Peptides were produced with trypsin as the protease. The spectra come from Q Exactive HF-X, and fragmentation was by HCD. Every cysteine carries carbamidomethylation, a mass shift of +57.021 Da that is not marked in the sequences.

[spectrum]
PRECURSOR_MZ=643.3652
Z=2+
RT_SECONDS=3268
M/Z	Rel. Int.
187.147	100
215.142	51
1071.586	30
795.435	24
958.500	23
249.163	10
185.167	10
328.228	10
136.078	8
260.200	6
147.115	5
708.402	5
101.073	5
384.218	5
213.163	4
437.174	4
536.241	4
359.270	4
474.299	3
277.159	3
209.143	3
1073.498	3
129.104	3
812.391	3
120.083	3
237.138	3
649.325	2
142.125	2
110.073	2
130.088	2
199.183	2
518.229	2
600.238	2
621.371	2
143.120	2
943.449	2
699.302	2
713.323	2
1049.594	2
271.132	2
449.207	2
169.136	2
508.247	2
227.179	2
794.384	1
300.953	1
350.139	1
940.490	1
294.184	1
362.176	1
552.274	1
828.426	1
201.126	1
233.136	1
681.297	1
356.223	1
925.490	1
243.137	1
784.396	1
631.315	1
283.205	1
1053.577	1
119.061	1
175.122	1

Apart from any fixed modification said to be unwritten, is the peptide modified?
No, nothing to report.

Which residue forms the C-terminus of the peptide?
K = lysine.

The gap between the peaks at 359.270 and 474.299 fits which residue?
With a residue mass of 115.027, aspartate (D) matches the gap of 115.029.

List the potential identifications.
1. TILYSSFDVIK, 99%

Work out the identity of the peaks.
a2 187.147
b2 215.142
y9 1071.586
y7 795.435
y8 958.500
int(LY-CO) 249.163
int(VI-CO) 185.167
b3 328.228
imm Y 136.078
y2 260.200
y1 147.115
y6 708.402
int(VI) 213.163
int(SSFD) 437.174
y3 359.270
y4 474.299
int(LY) 277.159
y1-H2O 129.104
imm F 120.083
y1-NH3 130.088
int(IL-CO) 199.183
y5 621.371
int(SFDV) 449.207
int(IL) 227.179
int(SFD) 350.139
y8-H2O 940.490
int(FDV) 362.176
y9-H2O 1053.577

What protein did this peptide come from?
Small ribosomal subunit protein uS7 (rpsG, A0A2R7ZTN1, Carnobacterium divergens), residues 41 to 51.

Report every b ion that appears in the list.
b2 and b3.

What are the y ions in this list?
y1, y2, y3, y4, y5, y6, y7, y8 and y9.

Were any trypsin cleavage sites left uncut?
The peptide contains none.